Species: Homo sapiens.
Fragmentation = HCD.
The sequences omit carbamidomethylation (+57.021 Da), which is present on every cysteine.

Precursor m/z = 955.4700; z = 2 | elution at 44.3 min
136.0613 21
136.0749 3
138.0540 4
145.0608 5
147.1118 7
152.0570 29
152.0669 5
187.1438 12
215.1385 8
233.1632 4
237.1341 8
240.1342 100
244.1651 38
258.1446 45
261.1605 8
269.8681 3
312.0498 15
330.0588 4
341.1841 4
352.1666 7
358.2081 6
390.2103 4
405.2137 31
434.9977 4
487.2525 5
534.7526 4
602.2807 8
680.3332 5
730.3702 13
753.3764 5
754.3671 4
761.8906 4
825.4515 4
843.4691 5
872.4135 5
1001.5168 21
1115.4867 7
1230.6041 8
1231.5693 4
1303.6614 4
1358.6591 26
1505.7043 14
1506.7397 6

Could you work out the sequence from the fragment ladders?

Precursor at m/z 955.4700 and 2+, hence neutral mass 1908.925 Da.

y ions read from the C-terminal end; the starting point is water plus a proton (19.018):
y1 147.1118: +128.0940 = K
y2 244.1651: +97.0533 = P
y3 358.2081: +114.0430 = N
y4 487.2525: +129.0444 = E
y5 602.2807: +115.0282 = D
y6 730.3702: +128.0895 = K
y7 843.4691: +113.0989 = L/I
y(n) 1230.6041: +387.1350 = residues left unassigned
y(n) 1358.6591: +128.0550 = maybe Q, or A + G; order not shown
Going from the last y ion to the whole peptide (MH+): 551.27 = residues left unassigned

b-ion ladder, read starting at the N-terminus, from a single proton (1.007):
b(n) 145.0608: +144.0535 = maybe G + S; order not shown
b(n) 258.1446: +113.0838 = L/I
b(n) 405.2137: +147.0691 = F
b(n) 680.3332: +275.1195 = maybe F + Q, or K + M(+15.99); order not shown

From b 405.2137, y 1358.6591 and the neutral mass: 147.07 = F

What the steps support is <gap 144.0535>LFF<gap 128.0550><gap 387.1350>LKDENPK; they leave the rest open. Each L may be isoleucine.

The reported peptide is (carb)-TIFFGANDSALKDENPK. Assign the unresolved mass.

(carb)-T weighs 144.053, for the gap of 144.0535.
GA weighs 128.059, for the gap of 128.0550.
NDSA weighs 387.139, for the gap of 387.1350.
Total: 1908.922 Da calculated, 1908.925 Da from the precursor.

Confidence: confident, 99%
What each peak is:
b1: 145.06
y1: 147.11
int. IF-CO: 233.16
b2-H2O: 240.13
y2: 244.17
b2: 258.14
int. IF: 261.16
y3-NH3: 341.18
int. FFG: 352.17
y3: 358.21
b3: 405.21
y4: 487.25
y5: 602.28
b6: 680.33
y6: 730.37
y14 2+: 753.38
y7-H2O: 825.45
y7: 843.47
y9: 1001.52
y11: 1230.60
y13: 1358.66
y14: 1505.70